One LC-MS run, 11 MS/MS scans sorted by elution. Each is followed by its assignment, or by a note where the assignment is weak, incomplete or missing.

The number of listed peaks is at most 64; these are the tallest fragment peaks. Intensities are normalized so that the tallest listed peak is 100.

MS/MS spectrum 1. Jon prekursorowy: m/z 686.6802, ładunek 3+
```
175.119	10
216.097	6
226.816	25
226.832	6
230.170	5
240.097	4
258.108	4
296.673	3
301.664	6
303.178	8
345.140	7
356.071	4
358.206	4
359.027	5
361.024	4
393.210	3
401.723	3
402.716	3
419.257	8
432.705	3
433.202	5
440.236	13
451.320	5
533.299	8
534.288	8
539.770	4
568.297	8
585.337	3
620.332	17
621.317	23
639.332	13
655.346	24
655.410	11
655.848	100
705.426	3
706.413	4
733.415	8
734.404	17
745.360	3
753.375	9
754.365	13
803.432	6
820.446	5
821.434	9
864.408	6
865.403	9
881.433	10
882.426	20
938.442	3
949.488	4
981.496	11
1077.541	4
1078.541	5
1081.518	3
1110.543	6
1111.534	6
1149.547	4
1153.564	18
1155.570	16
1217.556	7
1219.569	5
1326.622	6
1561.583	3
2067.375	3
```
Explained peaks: y1 = 175.119 | y2 = 303.178 | y3 = 440.236 | y4 = 568.297 | y5 = 639.332 | y6 = 753.375 | y7 = 881.433 | b1 = 419.257 | b2 = 534.288 | b3 = 621.317 | b4 = 734.404 | b5 = 821.434 | b6 = 949.488 | b7 = 1078.541 | y7-NH3 = 864.408 | y7-NH3^2 = 432.705 | y13-NH3^2 = 754.365 | int SQE = 345.140
Suggested sequence: [TMTpro]-NN[Deamidated]SLSQEVQNAQHQR (0.50) or [TMTpro]-NNSLSQ[Deamidated]EVQNAQHQR (0.25) or [TMTpro]-NNSLSQEVQN[Deamidated]AQHQR (0.10)
The fragments leave the site open.

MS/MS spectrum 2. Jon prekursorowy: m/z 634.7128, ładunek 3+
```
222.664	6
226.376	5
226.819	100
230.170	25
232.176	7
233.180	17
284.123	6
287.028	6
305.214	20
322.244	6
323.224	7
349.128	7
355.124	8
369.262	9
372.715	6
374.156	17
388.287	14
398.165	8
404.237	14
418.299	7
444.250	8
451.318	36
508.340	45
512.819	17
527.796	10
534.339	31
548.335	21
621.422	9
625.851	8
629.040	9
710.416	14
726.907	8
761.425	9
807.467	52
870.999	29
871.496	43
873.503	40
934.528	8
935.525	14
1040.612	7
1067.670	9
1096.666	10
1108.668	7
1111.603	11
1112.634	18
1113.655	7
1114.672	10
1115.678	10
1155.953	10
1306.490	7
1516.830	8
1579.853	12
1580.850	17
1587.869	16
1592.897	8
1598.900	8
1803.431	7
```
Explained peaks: y1 = 451.318 | y2 = 508.340 | y3 = 710.416 | y4 = 807.467 | y4^2 = 404.237 | y6 = 935.525 | b1^2 = 369.262 | b4^2 = 512.819 | b5^2 = 548.335 | precursor-NH3^3 = 629.040 | cleaved tag = 305.214
Suggested sequence: [TMTpro]-K[TMTpro]TEGAPW[Oxidation]GK[TMTpro] (0.75)

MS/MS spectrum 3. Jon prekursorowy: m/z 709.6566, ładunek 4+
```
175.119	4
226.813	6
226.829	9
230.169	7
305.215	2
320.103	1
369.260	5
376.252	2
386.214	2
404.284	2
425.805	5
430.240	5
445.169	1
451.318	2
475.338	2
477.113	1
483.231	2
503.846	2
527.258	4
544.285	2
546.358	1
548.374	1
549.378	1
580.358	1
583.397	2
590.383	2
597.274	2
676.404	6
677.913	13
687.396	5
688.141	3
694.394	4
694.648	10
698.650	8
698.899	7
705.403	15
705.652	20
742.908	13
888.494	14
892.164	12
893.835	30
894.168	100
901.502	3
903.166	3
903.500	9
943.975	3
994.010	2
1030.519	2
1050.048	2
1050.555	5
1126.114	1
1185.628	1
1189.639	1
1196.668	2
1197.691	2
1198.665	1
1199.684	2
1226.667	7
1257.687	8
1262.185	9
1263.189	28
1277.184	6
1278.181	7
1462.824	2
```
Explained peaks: y1 = 175.119 | y4 = 430.240 | y5 = 544.285 | y10 = 1030.519 | y11 = 1462.824 | y15^2 = 943.975 | y17^2 = 1050.048 | b1^2 = 369.260 | b2^2 = 425.805 | b3^2 = 475.338 | b5^2 = 590.383 | b7^2 = 687.396 | y5-NH3 = 527.258 | precursor-NH3^4 = 705.403 | cleaved tag = 305.215 | precursor-NH3^4 M+1 = 705.652 | y17^2 M+1 = 1050.555
Suggested sequence: [TMTpro]-K[TMTpro]IVTEGDK[TMTpro]SSVVNNPTGR, carrying a sodium ion in place of a proton (+21.982 Da) at an undetermined site (0.40)

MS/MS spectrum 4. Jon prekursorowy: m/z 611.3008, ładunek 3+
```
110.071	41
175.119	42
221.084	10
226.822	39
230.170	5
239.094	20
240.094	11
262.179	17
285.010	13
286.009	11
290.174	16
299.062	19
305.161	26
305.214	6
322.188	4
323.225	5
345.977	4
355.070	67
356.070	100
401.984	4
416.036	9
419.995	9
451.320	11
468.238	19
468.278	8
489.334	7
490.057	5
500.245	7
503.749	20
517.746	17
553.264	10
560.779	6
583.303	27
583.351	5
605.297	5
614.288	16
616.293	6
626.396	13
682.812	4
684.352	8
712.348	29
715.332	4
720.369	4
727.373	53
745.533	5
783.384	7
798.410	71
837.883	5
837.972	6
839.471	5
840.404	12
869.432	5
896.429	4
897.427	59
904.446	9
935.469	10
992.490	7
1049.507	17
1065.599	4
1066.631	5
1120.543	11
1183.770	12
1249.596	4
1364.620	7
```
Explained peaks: y1 = 175.119 | y4 = 500.245 | y5 = 614.288 | y6 = 727.373 | y7 = 798.410 | y8 = 935.469 | y8^2 = 468.238 | y9 = 992.490 | y10 = 1049.507 | y11 = 1120.543 | y11^2 = 560.779 | y12 = 1249.596 | y13 = 1364.620 | y13^2 = 682.812 | b1 = 468.278 | b2 = 583.303 | b3 = 712.348 | b4 = 783.384 | b5 = 840.404 | b6 = 897.427 | b7^2 = 517.746 | b8^2 = 553.264 | b11^2 = 715.332 | y12-H2O^2 = 616.293 | a3 = 684.352 | a6 = 869.432 | precursor-H2O^3 = 605.297 | int HAI = 322.188 | imm(H) = 110.071 | cleaved tag = 305.214
Suggested sequence: [TMTpro]-YDEAGGHAINN[Ammonia-loss]IDR (0.50) or [TMTpro]-YDEAGGHAIN[Ammonia-loss]NIDR (0.25)
The fragments leave the site open.

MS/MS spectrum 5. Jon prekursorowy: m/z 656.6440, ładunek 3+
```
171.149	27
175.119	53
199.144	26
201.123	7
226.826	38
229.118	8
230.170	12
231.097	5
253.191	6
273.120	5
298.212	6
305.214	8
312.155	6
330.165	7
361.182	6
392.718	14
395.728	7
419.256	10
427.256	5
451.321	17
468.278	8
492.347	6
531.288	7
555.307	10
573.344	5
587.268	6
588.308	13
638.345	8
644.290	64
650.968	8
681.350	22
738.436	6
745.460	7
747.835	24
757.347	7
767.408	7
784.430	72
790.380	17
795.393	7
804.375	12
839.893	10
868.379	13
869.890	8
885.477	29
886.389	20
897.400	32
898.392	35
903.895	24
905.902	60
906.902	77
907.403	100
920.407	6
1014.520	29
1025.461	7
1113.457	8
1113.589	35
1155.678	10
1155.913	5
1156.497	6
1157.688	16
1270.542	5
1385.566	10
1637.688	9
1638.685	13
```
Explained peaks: y1 = 175.119 | y3 = 361.182 | y5 = 531.288 | y7 = 757.347 | y8 = 886.389 | y10^2 = 587.268 | y11^2 = 644.290 | b1 = 419.256 | b3 = 681.350 | b4 = 795.393 | b10^2 = 747.835 | b11^2 = 804.375 | b12^2 = 839.893 | b13^2 = 897.400 | y2-NH3 = 273.120 | y8-H2O = 868.379 | y9-NH3 = 1025.461 | y10-NH3 = 1156.497 | y11-NH3 = 1270.542 | y12-NH3 = 1385.566 | precursor-NH3^3 = 650.968 | cleaved tag = 305.214
Suggested sequence: [TMTpro]-NFDNMRED[Dehydrated]EGLADR (0.60) or [TMTpro]-NFDNMREDE[Dehydrated]GLADR (0.25)
The fragments leave the site open.

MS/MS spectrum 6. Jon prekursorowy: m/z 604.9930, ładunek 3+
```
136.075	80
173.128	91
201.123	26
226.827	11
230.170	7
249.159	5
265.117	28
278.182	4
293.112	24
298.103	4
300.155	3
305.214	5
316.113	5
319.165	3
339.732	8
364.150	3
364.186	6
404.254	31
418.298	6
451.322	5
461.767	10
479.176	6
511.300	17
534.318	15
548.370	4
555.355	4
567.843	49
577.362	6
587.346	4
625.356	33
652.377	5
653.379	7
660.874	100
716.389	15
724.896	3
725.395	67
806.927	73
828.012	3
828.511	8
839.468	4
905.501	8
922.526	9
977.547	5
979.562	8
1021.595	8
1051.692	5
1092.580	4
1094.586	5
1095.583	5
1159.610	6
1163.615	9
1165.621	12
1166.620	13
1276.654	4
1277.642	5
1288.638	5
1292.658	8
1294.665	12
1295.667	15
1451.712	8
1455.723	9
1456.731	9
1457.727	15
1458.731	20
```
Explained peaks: y3^2 = 339.732 | y4^2 = 404.254 | y5 = 922.526 | y5^2 = 461.767 | y6 = 1021.595 | y6^2 = 511.300 | y7^2 = 567.843 | y8^2 = 625.356 | y9^2 = 660.874 | y10^2 = 725.395 | y11^2 = 806.927 | b2 = 201.123 | b3 = 364.186 | y5-NH3 = 905.501 | y10-H2O^2 = 716.389 | a2 = 173.128 | int YE-CO = 265.117 | int YE = 293.112 | int EAD-H2O = 298.103 | int ADL = 300.155 | int EAD = 316.113 | int YEA = 364.150 | int YEAD = 479.176 | imm(Y) = 136.075 | cleaved tag = 305.214
Suggested sequence: SLYEADLVDEAK[TMTpro]R (0.99)
Mods: a TMTpro tag on K12

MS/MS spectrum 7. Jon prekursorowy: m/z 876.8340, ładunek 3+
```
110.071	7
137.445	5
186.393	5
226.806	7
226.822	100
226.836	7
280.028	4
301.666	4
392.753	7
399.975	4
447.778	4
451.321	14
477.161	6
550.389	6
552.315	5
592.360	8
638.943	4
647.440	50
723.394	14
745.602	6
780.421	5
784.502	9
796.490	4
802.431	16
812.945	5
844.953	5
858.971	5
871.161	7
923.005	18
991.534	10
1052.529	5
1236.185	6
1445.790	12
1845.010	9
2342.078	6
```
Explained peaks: y1 = 451.321 | y2 = 550.389 | y3 = 647.440 | y4 = 784.502 | y4^2 = 392.753 | y8^2 = 592.360 | b7^2 = 552.315 | b10 = 1445.790 | b10^2 = 723.394 | b12^2 = 802.431 | b13^2 = 858.971 | b14 = 1845.010 | b14^2 = 923.005 | b15^2 = 991.534 | precursor-NH3^3 = 871.161 | imm(H) = 110.071
Suggested sequence: [TMTpro]-RNMINVALNN[Deamidated]GTLQHPVK[TMTpro] (0.85)
Mods: a TMTpro tag on the N-terminus, deamidation on N10 and a TMTpro tag on K18

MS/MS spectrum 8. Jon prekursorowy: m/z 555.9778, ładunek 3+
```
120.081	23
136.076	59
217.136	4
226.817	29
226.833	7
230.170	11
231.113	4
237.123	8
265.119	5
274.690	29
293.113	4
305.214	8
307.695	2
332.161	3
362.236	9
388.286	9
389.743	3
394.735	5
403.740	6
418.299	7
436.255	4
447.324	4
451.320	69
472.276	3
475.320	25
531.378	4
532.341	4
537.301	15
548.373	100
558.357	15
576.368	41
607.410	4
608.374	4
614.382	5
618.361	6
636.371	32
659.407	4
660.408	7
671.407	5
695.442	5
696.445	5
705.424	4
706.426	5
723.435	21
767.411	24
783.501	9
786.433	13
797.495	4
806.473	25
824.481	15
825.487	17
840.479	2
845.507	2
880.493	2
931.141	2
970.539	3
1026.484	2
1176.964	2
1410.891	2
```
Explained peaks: y1 = 451.320 | y2 = 614.382 | y2^2 = 307.695 | y3 = 671.407 | y4 = 786.433 | b1 = 436.255 | b2 = 537.301 | b3 = 636.371 | b4 = 767.411 | b5 = 880.493 | b3-H2O = 618.361 | a3 = 608.374 | int TVM = 332.161 | imm(Y) = 136.076 | cleaved tag = 305.214
Suggested sequence: [TMTpro]-MTVMIN[Deamidated]GYK[TMTpro] (0.90)
Mods: a TMTpro tag on the N-terminus, deamidation on N6 and a TMTpro tag on K9

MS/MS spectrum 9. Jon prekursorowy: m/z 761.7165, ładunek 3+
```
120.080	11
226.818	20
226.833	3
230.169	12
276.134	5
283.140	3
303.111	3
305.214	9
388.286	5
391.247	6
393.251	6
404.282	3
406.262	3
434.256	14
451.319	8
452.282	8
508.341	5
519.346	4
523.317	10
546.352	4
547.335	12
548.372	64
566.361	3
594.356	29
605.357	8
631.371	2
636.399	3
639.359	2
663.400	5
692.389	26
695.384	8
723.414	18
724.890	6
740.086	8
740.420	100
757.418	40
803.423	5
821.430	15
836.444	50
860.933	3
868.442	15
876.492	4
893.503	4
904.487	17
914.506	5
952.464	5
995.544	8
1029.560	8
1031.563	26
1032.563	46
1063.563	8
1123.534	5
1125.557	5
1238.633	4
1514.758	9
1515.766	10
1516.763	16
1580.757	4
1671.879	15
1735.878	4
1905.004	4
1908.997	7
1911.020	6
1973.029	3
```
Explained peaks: y1 = 451.319 | y2 = 508.341 | y3 = 605.357 | y4 = 692.389 | y5 = 821.430 | y6 = 952.464 | y8 = 1123.534 | b1 = 452.282 | b2 = 523.317 | b3 = 594.356 | b4 = 757.418 | b5 = 904.487 | y5-H2O = 803.423 | a3 = 566.361 | a5 = 876.492 | int GNM = 303.111 | imm(F) = 120.080 | cleaved tag = 305.214
Suggested sequence: [TMTpro]-FAAYFQQGNMESN[Ammonia-loss]GK[TMTpro] (0.75)

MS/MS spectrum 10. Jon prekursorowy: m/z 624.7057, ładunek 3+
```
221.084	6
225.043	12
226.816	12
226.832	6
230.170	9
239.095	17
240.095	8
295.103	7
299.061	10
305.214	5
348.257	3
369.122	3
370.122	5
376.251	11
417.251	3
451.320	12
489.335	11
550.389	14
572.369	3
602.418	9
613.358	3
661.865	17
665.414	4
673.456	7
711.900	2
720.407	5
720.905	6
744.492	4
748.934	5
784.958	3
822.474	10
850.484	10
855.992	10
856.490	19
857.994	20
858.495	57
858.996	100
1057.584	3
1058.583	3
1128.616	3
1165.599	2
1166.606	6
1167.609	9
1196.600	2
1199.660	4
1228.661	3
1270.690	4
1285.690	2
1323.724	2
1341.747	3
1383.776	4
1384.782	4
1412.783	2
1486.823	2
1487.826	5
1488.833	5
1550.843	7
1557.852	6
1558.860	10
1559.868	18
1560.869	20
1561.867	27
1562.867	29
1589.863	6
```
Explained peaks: y1 = 451.320 | y2 = 550.389 | y3 = 665.414 | y7 = 1057.584 | y8 = 1128.616 | y9 = 1199.660 | y10 = 1270.690 | y11 = 1383.776 | y12^2 = 748.934 | b1 = 376.251 | b2 = 489.335 | b3 = 602.418 | b4 = 673.456 | b5 = 744.492 | a1 = 348.257 | cleaved tag = 305.214 | y7 M+1 = 1058.583 | y11 M+1 = 1384.782
Suggested sequence: [TMTpro]-AILAAAGIAEDVK[TMTpro] + a sodium ion in place of a proton (+21.982 Da) (site open) (0.90)

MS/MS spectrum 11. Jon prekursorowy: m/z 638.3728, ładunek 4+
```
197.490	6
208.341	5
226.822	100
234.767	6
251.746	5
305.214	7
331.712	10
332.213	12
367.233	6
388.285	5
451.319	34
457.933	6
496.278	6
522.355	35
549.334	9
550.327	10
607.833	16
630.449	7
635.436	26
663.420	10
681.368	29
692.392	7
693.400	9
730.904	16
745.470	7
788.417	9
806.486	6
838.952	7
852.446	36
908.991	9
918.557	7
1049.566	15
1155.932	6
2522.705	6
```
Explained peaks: y1 = 451.319 | y2 = 522.355 | y3 = 635.436 | b4^2 = 550.327 | b5^2 = 607.833 | b6^2 = 681.368 | b7^2 = 730.904 | b8^2 = 788.417 | b9^2 = 852.446 | b10^2 = 908.991 | cleaved tag = 305.214
Suggested sequence: [TMTpro]-W[Trp->Kynurenin]DGK[TMTpro]DFVDQLVLAK[TMTpro] (0.85)
Mods: a TMTpro tag on the N-terminus, oxidation to kynurenine on W1, a TMTpro tag on K4 and a TMTpro tag on K14

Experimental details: Proteolysis was carried out with trypsin. Data acquired on Orbitrap Fusion Lumos.